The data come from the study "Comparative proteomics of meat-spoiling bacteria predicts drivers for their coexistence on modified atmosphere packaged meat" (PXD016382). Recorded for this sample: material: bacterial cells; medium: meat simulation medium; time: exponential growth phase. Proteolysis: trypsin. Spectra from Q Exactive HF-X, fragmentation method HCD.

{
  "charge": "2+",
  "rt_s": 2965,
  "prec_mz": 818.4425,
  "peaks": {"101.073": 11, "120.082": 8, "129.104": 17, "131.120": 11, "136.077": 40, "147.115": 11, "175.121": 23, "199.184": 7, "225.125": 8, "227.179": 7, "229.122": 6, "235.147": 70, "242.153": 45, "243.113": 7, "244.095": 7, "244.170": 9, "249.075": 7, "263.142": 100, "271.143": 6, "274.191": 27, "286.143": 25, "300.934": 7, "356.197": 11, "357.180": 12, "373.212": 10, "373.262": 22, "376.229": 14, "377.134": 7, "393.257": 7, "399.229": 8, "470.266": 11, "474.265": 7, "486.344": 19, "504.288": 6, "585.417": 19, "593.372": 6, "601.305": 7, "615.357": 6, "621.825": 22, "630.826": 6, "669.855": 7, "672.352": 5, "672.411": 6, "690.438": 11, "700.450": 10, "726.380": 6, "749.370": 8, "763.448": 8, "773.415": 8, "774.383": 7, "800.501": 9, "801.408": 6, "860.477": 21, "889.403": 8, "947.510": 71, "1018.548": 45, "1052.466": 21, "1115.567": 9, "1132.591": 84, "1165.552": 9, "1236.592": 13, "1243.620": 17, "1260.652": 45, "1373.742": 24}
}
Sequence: YVIQNASC[+57.0215]DVLVVR
Match confidence: 0.99
Modifications: carbamidomethylation on C8 | Precursor mass error: +15.5 ppm | Explained intensity: 69% | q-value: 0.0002
Peak assignments:
- 175.121: y1+
- 274.191: y2+
- 373.262: y3+
- 486.344: y4+
- 585.417: y5+
- 700.450: y6+
- 860.477: y7+
- 947.510: y8+
- 1018.548: y9+
- 1132.591: y10+
- 1260.652: y11+
- 630.826: y11++
- 1373.742: y12+
- 263.142: b2+
- 376.229: b3+
- 504.288: b4+
- 1115.567: y10-NH3+
- 1243.620: y11-NH3+
- 621.825: y11-H2O++
- 601.305: b5-NH3+
- 235.147: a2+
- 242.153: int IQ
- 243.113: int QN
- 356.197: int IQN
- 101.073: imm. Q
- 136.077: imm. Y